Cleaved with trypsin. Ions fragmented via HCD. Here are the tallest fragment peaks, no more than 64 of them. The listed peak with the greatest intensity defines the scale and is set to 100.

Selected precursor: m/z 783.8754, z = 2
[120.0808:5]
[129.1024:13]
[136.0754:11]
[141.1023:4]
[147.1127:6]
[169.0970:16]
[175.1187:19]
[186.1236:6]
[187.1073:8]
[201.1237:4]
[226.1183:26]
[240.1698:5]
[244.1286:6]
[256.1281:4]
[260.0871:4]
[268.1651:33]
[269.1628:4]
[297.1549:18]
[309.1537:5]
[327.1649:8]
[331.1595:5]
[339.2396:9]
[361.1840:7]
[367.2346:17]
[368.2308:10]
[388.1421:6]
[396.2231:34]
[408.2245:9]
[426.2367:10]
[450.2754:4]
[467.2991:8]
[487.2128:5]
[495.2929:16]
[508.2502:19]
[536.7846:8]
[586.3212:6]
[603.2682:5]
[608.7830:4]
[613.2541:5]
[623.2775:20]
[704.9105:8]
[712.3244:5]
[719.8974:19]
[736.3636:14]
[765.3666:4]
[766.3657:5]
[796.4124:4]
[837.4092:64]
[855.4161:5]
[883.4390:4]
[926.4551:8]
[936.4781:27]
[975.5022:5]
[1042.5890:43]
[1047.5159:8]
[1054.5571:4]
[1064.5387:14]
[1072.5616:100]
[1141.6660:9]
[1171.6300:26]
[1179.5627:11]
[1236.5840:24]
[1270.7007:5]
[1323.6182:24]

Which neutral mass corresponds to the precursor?
1565.736 Da, the result of (m/z minus 1.00728) times 2.

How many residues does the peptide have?
15 amino acid residues.

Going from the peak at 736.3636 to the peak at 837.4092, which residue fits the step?
Delta = 101.0456; match: threonine (T) (residue mass 101.0477).

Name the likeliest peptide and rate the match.
GSVSGDQVTIDFADR (confident)

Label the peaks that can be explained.
837.4092 y7; 936.4781 y8; 226.1183 b3-H2O; 1323.6182 y12; 1236.5840 y11; 623.2775 y5; 175.1187 y1; 508.2502 y4; 736.3636 y6; 1064.5387 y9; 1179.5627 y10; 1047.5159 y9-NH3; 926.4551 b10-H2O; 361.1840 y3; 244.1286 b3; 331.1595 b4; 120.0808 imm. F; 712.3244 b8-H2O; 613.2541 b7-H2O; 260.0871 int(SGD)

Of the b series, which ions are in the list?
b3 and b4.